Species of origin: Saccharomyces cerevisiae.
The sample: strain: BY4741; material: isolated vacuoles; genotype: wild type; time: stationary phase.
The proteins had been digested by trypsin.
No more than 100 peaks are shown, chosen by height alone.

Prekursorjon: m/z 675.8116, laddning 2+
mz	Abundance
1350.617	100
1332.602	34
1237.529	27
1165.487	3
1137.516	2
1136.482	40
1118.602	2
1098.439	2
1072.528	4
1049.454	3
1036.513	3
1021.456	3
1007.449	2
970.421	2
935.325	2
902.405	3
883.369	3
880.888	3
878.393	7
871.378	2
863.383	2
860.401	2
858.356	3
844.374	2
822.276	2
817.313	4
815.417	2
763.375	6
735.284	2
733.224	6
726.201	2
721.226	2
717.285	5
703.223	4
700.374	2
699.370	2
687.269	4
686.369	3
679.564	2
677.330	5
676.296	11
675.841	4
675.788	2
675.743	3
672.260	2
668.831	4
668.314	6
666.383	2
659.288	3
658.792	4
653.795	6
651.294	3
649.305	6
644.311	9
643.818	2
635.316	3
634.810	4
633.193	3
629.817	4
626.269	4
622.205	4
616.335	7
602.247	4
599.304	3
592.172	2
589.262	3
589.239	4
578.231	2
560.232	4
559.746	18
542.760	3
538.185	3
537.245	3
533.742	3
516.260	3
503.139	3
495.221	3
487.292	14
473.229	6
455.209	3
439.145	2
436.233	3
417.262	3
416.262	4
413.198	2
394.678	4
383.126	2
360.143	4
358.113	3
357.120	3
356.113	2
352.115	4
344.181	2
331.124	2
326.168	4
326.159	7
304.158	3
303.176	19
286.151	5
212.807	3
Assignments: precursor (1350.617); y10 (1136.482); y11 (1237.529); y3 (303.176); y10-H2O 2+ (559.746); y5 (487.292); y6 (616.335); y8 (878.393); b4 (473.229); y7 (763.375); y3-NH3 (286.151); b6-H2O (717.285); y10-NH3 2+ (560.232); y4 (416.262); b3-H2O (326.168); b4-H2O (455.209); y9-H2O 2+ (495.221); y6-NH3 (599.304); b3 (344.181); b6 (735.284); y9 (1007.449); y8-H2O (860.401)
Rank 1: LTEEDM(+15.99)EAIGAR
Estimated probability: 0.99
PTMs: oxidation on M6
Calculated mass: 1349.6133 Da
Bonds covered: 9 of 11
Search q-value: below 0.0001
Taxon: Saccharomyces cerevisiae
Measured neutral mass: 1349.609 Da
Order not fixed by the main ion series: G10-R12